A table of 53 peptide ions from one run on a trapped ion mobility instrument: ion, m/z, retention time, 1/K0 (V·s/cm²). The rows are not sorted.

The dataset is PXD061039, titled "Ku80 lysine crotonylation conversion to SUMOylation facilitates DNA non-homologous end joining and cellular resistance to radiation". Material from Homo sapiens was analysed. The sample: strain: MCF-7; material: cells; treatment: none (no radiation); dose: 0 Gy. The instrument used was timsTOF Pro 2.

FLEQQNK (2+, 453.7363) RT 4.6 min; 1/K0 = 0.805
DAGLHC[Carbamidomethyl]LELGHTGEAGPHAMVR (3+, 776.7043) RT 26.4 min; 1/K0 = 1.035
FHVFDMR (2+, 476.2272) RT 25.9 min; 1/K0 = 0.845
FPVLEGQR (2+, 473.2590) RT 22.6 min; 1/K0 = 0.825
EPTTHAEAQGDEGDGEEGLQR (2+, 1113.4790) RT 7.4 min; 1/K0 = 1.181
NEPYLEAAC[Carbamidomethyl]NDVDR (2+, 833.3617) RT 28.8 min; 1/K0 = 1.050
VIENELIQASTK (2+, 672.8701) RT 27.9 min; 1/K0 = 0.986
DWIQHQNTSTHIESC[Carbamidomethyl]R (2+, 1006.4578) RT 12.7 min; 1/K0 = 1.156
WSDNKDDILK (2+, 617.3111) RT 14.7 min; 1/K0 = 0.955
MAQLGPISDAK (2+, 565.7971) RT 22.7 min; 1/K0 = 0.921
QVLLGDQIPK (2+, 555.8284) RT 30.9 min; 1/K0 = 0.886
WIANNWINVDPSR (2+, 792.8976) RT 56.9 min; 1/K0 = 1.043
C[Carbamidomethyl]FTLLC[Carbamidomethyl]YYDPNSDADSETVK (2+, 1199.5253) RT 62.2 min; 1/K0 = 1.254
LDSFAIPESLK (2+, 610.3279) RT 49.2 min; 1/K0 = 0.932
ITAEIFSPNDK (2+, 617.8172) RT 30.6 min; 1/K0 = 0.927
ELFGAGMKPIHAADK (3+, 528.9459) RT 21.7 min; 1/K0 = 0.829
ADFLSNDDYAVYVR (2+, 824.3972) RT 53.3 min; 1/K0 = 1.072
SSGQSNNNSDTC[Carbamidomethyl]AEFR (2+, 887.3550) RT 7.1 min; 1/K0 = 1.049
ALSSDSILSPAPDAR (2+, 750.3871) RT 32.9 min; 1/K0 = 1.026
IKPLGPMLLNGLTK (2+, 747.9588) RT 51.9 min; 1/K0 = 1.065
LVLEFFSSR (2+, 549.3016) RT 59.4 min; 1/K0 = 0.894
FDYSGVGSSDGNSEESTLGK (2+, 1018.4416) RT 28.7 min; 1/K0 = 1.167
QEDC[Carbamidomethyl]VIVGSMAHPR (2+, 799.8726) RT 18.7 min; 1/K0 = 1.106
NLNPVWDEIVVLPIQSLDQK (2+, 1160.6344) RT 85.9 min; 1/K0 = 1.274
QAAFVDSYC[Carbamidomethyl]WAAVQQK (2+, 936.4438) RT 47.0 min; 1/K0 = 1.145
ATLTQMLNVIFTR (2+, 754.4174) RT 83.2 min; 1/K0 = 1.028
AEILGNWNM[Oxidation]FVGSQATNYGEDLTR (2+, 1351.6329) RT 71.4 min; 1/K0 = 1.321
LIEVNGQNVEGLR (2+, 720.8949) RT 33.3 min; 1/K0 = 0.997
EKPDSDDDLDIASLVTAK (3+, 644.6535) RT 50.8 min; 1/K0 = 0.910
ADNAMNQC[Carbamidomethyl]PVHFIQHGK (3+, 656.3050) RT 17.7 min; 1/K0 = 0.878
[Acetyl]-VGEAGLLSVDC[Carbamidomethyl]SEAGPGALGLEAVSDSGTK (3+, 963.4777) RT 77.1 min; 1/K0 = 1.251
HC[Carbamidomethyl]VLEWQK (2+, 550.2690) RT 14.3 min; 1/K0 = 0.889
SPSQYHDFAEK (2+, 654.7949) RT 6.7 min; 1/K0 = 0.964
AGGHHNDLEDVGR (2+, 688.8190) RT 2.2 min; 1/K0 = 0.949
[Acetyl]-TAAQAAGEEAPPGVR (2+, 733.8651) RT 24.3 min; 1/K0 = 1.054
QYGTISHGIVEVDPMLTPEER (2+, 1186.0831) RT 51.5 min; 1/K0 = 1.288
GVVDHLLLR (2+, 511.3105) RT 34.5 min; 1/K0 = 0.879
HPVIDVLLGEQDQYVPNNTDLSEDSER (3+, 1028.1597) RT 60.8 min; 1/K0 = 1.049
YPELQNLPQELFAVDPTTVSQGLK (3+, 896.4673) RT 81.9 min; 1/K0 = 1.099
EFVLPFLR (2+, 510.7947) RT 74.2 min; 1/K0 = 0.848
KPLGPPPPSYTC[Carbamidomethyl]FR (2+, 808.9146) RT 25.1 min; 1/K0 = 1.062
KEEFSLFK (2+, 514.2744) RT 25.5 min; 1/K0 = 0.852
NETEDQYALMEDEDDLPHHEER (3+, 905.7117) RT 29.6 min; 1/K0 = 0.983
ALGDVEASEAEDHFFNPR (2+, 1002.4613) RT 43.9 min; 1/K0 = 1.227
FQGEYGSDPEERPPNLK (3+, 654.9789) RT 20.1 min; 1/K0 = 0.905
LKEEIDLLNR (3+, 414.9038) RT 29.0 min; 1/K0 = 0.777
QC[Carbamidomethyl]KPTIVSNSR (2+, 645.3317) RT 2.3 min; 1/K0 = 0.936
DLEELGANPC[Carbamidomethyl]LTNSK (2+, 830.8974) RT 36.5 min; 1/K0 = 1.076
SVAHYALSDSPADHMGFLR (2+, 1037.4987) RT 40.4 min; 1/K0 = 1.235
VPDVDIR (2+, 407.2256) RT 17.0 min; 1/K0 = 0.783
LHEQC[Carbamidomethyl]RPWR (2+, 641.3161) RT 4.4 min; 1/K0 = 0.932
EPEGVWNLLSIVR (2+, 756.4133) RT 81.7 min; 1/K0 = 1.038
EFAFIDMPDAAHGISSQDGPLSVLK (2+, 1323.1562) RT 78.2 min; 1/K0 = 1.339